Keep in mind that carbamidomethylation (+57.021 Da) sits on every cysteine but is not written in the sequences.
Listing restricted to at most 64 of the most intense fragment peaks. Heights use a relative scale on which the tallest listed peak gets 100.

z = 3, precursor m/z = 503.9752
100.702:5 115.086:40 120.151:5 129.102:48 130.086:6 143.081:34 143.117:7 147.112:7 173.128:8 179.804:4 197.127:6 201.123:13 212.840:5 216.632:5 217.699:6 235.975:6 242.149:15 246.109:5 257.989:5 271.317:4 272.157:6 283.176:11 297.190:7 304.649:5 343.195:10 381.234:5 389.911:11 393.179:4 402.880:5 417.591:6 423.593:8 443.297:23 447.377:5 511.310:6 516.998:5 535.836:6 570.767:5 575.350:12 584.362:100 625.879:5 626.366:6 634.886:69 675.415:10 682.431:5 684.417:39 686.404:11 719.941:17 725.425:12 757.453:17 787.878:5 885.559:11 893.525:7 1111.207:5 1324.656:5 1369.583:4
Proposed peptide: AAVTPGKKAAATPAKK, 99%
Modified residues: none
Molecular formula: C67H120N20O19
Precursor error: -0.1 ppm
Share of listed intensity explained: 73%
Bonds covered: 9 of 15
From protein: Nucleolin (NCL, P19338)
Protein positions: 81-96
Organism: Homo sapiens
Order not shown by the fragments: G6-K7, A9-T12, P13-K15
What each peak is: a2 115.086, y1-H2O 129.102, y1-NH3 130.086, b2 143.081, y1 147.112, internal-VT-CO 173.128, internal-VT 201.123, b3 242.149, internal-PGK 283.176, internal-PAK 297.190, b4 343.195, y13^3 423.593, y4 443.297, y11^2 535.836, y12^2 584.362, y13-H2O^2 625.879, y13-NH3^2 626.366, y13^2 634.886, y14-H2O^2 675.415, y14^2 684.417, y15^2 719.941, y8 757.453, y9 885.559

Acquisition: Origin (species): Homo sapiens. Proteins were proteolysed with trypsin. The data were collected using HCD fragmentation.